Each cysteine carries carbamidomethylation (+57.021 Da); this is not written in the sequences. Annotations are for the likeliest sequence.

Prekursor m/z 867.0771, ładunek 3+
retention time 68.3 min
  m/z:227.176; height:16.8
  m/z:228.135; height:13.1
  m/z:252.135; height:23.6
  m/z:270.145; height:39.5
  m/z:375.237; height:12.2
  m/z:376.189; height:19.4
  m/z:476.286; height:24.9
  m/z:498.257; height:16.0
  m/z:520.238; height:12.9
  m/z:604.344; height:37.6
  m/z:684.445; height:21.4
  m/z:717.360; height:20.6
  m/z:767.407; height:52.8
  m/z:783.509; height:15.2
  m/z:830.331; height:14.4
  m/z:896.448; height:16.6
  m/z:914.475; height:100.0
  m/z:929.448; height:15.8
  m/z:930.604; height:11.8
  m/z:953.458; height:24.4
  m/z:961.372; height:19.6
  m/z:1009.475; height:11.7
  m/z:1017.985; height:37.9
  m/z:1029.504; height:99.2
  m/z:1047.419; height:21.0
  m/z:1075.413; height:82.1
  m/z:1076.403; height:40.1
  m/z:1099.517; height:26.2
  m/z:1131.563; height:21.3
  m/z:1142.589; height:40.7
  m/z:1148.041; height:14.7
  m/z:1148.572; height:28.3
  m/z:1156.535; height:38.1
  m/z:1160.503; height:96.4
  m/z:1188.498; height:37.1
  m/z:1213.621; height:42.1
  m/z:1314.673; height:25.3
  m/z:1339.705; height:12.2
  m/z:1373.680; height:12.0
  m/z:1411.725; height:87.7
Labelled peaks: internal IN 228.135, b3-H2O 270.145, y3 375.237, internal LDF 376.189, y4 476.286, internal PTALD 498.257, y5 604.344, y6 767.407, b7 830.331, y7 914.475, b8 961.372, y17-NH3^2 1009.475, y17^2 1017.985, y8 1029.504, a9 1047.419, b9 1075.413, y18^2 1099.517, y9 1142.589, y19^2 1156.535, a10 1160.503, b10 1188.498, y10 1213.621, y11 1314.673, y12 1411.725
Leading candidate: SSINYENMNIPTALDFYQTSLR with a sodium ion in place of a proton (+21.982 Da); the site is not settled, 0.90
Protein: Arylphorin (LOC113516268, Q24995) | Position in protein: 405-426 | Organism: Galleria mellonella | Observed mass: 2598.209 Da

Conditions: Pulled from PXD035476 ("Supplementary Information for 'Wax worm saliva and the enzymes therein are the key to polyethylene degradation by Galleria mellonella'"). Source species: Galleria mellonella. Sample conditions: material: saliva; time: larva; medium: beeswax. Proteolytic enzyme: trypsin. The peptides were measured on Q Exactive HF.